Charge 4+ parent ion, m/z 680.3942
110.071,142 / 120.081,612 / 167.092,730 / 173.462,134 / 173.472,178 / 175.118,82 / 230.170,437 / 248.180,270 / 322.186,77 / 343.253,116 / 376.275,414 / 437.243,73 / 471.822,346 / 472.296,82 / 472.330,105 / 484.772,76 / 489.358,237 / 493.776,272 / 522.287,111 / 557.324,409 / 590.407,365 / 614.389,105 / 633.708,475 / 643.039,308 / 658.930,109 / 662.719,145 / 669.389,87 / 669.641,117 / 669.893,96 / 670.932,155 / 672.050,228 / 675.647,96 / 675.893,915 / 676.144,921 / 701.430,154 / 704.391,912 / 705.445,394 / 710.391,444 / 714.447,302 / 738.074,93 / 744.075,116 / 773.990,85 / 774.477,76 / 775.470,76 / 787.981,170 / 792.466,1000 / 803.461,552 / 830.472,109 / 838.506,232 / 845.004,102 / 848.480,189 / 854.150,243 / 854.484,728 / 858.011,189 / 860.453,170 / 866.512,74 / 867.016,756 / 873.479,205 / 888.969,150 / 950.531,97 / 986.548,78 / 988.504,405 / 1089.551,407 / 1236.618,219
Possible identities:
1. [+229.1629]-LELK[+229.1629]PTSLSFTGH[+57.0215]SDTLK[+229.1629]	0.90
Mods: a TMT 6/10/11-plex tag on the N-terminus, a TMT 6/10/11-plex tag on K4, carbamidomethylation on H13 and a TMT 6/10/11-plex tag on K18 | Formula: C114[13C]12H207N26[15N]3O36 | Intensity explained: 53% | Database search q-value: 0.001 | Precursor neutral mass: 2717.548 Da | Order not shown by the fragments: L3-K4, P5-S7
Interpreted peaks: 376.275 = y1, 489.358 = y2, 590.407 = y3, 792.466 = y5, 986.548 = y6, 493.776 = y6++, 522.287 = y7++, 888.969 = y14++, 343.253 = b1, 472.296 = b2, 471.822 = b4++, 614.389 = b7++, 670.932 = b8++, 714.447 = b9++, 787.981 = b10++, 838.506 = b11++, 867.016 = b12++, 643.039 = b13+++, 672.050 = b14+++, 710.391 = b15+++, 744.075 = b16+++, 472.330 = y2-NH3, 484.772 = y6-H2O++, 858.011 = b12-H2O++, 675.893 = precursor-H2O++++, 676.144 = precursor-NH3++++, 110.071 = immonium H, 120.081 = immonium F, 230.170 = whole tag

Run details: Sample from Thermochaetoides thermophila. The sample: strain: CGMCC 3.17990; material: mycelium; medium: CCM medium; time: 3 days growth; temperature: 30, 50 and 55 °C mixed in one TMT set; fraction: 16. Peptides were produced with trypsin as the protease. Acquisition: HCD on Q Exactive Plus.